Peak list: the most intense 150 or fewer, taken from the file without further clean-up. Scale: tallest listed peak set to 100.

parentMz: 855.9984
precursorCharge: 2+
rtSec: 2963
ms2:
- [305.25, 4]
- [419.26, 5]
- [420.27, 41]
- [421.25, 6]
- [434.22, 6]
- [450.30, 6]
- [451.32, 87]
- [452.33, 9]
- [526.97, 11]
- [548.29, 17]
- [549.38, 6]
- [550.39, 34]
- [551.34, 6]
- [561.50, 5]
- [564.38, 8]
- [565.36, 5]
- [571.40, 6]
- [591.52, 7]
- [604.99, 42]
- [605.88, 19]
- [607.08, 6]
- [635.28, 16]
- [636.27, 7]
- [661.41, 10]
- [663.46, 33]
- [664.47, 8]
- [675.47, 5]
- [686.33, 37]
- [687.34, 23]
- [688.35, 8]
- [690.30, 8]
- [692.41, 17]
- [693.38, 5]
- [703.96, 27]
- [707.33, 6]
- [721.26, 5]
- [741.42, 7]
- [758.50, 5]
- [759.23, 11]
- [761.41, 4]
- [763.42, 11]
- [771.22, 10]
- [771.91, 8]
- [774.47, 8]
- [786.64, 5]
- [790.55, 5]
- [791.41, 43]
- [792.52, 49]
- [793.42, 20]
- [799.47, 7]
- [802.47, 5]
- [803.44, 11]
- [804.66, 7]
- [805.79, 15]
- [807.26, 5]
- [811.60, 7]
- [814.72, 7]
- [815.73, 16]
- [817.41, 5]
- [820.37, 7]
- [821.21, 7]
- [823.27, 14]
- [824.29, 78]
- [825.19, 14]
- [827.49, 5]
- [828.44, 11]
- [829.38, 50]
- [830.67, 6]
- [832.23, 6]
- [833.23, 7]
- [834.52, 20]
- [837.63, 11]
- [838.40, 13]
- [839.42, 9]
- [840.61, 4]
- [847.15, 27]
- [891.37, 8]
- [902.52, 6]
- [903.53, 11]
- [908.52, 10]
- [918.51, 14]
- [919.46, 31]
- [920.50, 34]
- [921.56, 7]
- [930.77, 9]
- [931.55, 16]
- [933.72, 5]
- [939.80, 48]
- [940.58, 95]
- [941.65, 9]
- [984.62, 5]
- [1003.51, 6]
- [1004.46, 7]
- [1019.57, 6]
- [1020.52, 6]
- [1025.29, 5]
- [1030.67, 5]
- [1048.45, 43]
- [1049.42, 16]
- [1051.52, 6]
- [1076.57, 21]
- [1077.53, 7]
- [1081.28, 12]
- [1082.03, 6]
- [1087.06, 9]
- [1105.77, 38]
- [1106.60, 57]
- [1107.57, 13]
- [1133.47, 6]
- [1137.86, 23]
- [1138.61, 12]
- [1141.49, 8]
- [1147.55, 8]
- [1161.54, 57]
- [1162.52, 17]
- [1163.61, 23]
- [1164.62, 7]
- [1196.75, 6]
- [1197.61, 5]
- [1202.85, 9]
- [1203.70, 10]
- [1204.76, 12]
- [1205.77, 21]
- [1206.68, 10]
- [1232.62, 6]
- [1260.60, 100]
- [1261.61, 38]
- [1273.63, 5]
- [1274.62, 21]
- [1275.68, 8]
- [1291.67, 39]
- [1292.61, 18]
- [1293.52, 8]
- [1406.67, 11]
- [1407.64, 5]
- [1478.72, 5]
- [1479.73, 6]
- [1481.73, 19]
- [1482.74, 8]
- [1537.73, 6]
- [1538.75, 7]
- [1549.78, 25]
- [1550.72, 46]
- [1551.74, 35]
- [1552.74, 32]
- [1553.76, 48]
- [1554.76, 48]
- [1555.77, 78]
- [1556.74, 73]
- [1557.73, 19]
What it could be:
1. (tmtpro)-DQSGVQELVK(tmtpro), probability 99%
Elemental formula: C62[13C]14H129N15[15N]4O24
Theoretical neutral mass: 1709.9809 Da
Error: +0.8 ppm
Explained intensity: 35%
Backbone bonds with an ion: 9 of 9
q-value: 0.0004
Source protein: Armadillo repeat-containing protein 6 (ARMC6, Q6NXE6)
Residues: 336-345
Protein's organism: Homo sapiens
Observed mass: 1709.982 Da
Residues whose order the peaks leave open: none
Fragment ions: b9 1260.60 | y1 451.32 | b8 1161.54 | y4 792.52 | b5 791.41 | b7 1048.45 | b1 420.27 | y9 1291.67 | b9 isotope 1261.61 | y2 550.39 | y5 920.50 | y3 663.46 | b6 919.46 | prec-H2O 2+ 847.15 | y8 1163.61 | y7 1076.57 | y4 isotope 793.42 | y9 isotope 1292.61 | b4 692.41 | b2 548.29 | b8 isotope 1162.52 | b3 635.28 | b7 isotope 1049.42 | y5-NH3 903.53 | a5 763.42 | y1 isotope 452.33 | b3 isotope 636.27 | y7 isotope 1077.53 | y5 isotope 921.56 | y8 isotope 1164.62 | a7 1020.52 | b1 isotope 421.25 | y6 1019.57 | y2 isotope 551.34 | y1-NH3 434.22 | b2 isotope 549.38 | a9 1232.62 | b4 isotope 693.38 | y9-H2O 1273.63

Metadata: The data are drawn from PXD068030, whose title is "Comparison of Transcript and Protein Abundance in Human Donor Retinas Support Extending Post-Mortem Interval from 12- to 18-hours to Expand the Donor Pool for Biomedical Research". Taxon: Homo sapiens. Sample details: material: retina (macular punch inferior to fovea); mixed in multiplex: post-mortem interval 12 h and 18 h, 7 donors; fraction: high pH fraction 22% acetonitrile. enzyme=trypsin. The measurements used Orbitrap Eclipse as the mass spectrometer and CID for fragmentation. Fragment masses are of low resolution, good to about 0.5 m/z.